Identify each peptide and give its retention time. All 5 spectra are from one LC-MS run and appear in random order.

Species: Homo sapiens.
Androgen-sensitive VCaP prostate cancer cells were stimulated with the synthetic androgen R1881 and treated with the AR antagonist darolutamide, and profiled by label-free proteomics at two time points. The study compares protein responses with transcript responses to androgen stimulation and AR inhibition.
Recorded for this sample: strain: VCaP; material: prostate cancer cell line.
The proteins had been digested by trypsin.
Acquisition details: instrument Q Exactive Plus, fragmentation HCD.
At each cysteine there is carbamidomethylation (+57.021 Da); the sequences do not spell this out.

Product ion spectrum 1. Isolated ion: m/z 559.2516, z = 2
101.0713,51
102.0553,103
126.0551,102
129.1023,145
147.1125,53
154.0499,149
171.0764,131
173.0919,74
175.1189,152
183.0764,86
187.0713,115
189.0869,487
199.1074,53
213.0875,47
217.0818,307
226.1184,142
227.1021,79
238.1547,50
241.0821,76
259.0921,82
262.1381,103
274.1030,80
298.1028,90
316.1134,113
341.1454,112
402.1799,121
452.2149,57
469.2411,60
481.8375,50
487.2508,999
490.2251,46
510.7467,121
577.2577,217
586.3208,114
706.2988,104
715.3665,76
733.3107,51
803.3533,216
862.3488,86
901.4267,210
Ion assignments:
147.1125  y1 +K
262.1381  y2 +D
487.2508  y4 +PQ
586.3208  y5 +V
715.3665  y6 +E
901.4267  y8 +GE
217.0818  b2 +SE
274.1030  b3 +G
129.1023  y1-18
469.2411  y4-18
189.0869  a2
187.0713  internal-EG
226.1184  internal-PQ
241.0821  internal-EE-18
259.0921  internal-EE
298.1028  internal-EGE-18
316.1134  internal-EGE
341.1454  internal-PQD
101.0713  Q immonium
102.0553  E immonium
Sequences that fit:
* SEGEEVPQDK, 99%
Elution time: 22.1 minutes

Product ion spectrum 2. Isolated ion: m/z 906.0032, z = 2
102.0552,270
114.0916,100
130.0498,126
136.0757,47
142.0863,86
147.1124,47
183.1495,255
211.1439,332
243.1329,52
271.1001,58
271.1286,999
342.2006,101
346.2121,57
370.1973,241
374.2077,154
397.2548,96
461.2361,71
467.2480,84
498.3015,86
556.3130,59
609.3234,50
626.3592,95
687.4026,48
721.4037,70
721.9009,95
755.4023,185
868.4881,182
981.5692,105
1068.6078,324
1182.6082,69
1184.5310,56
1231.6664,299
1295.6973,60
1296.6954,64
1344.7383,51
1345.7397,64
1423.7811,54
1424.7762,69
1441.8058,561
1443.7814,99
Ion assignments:
147.1124  y1 +K
397.2548  y3 +HL
498.3015  y4 +T
626.3592  y5 +Q
755.4023  y6 +E
868.4881  y7 +L
981.5692  y8 +L
1068.6078  y9 +S
1231.6664  y10 +Y
1344.7383  y11 +L
1441.8058  y12 +P
721.4037  y12(2+)
142.0863  b1 +[Formyl]-I
271.1286  b2 +E
370.1973  b3 +V
467.2480  b4 +P
1423.7811  y12-18
1424.7762  y12-17
1295.6973  b11-18
114.0916  a1
243.1329  a2
342.2006  a3
183.1495  internal-PL-28
211.1439  internal-PL
374.2077  internal-PLY
461.2361  internal-PLYS
687.4026  internal-PLYSLL
102.0552  E immonium
136.0757  Y immonium
721.9009  y12(2+) isotope
1296.6954  b11-18 isotope
1345.7397  y11 isotope
Sequences that fit:
* [Formyl]-IEVPLYSLLEQTHLK, 90%
Elution time: 106.8 minutes

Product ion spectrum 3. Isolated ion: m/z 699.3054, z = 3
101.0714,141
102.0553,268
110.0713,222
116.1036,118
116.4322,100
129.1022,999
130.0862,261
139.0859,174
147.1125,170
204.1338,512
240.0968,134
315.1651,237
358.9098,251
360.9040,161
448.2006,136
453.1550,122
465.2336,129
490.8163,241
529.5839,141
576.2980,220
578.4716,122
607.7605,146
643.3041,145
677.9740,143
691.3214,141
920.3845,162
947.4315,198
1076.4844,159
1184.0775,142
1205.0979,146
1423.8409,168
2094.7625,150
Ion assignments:
147.1125  y1 +K
204.1338  y2 +G
448.2006  y4 +DE
576.2980  y5 +K
691.3214  y6 +N[Deamidated]
1076.4844  y9 +EQQ
920.3845  y15(2+)
643.3041  b5
129.1022  y1-18
130.0862  y1-17
315.1651  y3-18
677.9740  precursor-64(3+)
101.0714  Q immonium
102.0553  E immonium
Sequences that fit:
* KQEEQM[Oxidation]ETEQQN[Deamidated]KDEGK, 95%
Elution time: 18.3 minutes

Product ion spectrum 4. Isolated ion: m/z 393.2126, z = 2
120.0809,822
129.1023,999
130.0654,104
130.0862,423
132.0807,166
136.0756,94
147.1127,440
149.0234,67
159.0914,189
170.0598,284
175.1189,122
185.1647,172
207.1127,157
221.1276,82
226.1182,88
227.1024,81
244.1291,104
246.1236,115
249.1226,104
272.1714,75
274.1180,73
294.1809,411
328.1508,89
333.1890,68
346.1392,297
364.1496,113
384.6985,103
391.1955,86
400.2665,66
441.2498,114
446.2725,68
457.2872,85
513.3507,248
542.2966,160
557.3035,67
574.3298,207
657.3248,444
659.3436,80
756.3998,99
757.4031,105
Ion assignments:
147.1127  y1 +K
542.2966  y5
657.3248  y6 +N[Deamidated]
244.1291  b2 +KN[Deamidated]
129.1023  y1-18
130.0862  y1-17
226.1182  b2-18
227.1024  b2-17
384.6985  precursor-17(2+)
Sequences that fit:
* KN[Deamidated]PSNPK, 90%
* DKPSNPK, 5%
The fragments do not clearly separate these candidates.
Elution time: 34.6 minutes

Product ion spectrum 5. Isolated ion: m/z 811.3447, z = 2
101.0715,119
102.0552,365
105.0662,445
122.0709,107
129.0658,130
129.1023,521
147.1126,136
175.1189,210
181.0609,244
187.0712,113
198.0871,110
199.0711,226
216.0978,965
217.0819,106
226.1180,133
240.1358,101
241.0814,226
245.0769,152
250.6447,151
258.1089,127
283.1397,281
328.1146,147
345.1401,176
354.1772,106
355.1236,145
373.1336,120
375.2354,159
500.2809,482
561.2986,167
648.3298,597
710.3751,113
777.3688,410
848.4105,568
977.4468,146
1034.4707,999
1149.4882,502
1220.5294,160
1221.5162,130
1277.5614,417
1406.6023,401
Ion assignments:
175.1189  y1 +R
375.2354  y3 +LS
561.2986  y5 +GE
648.3298  y6 +S
777.3688  y7 +E
848.4105  y8 +A
977.4468  y9 +E
1034.4707  y10 +G
1220.5294  y12 +AN[Deamidated]
1277.5614  y13 +G
1406.6023  y14 +E
216.0978  b2 +SQ
345.1401  b3 +E
198.0871  b2-18
199.0711  b2-17
328.1146  b3-17
129.0658  internal-GA
187.0712  internal-EG
217.0819  internal-ES
258.1089  internal-QE
373.1336  internal-EGAN[Deamidated]
101.0715  Q immonium
102.0552  E immonium
Sequences that fit:
* SQEGAN[Deamidated]GEAESGELSR, 90%
Elution time: 30.9 minutes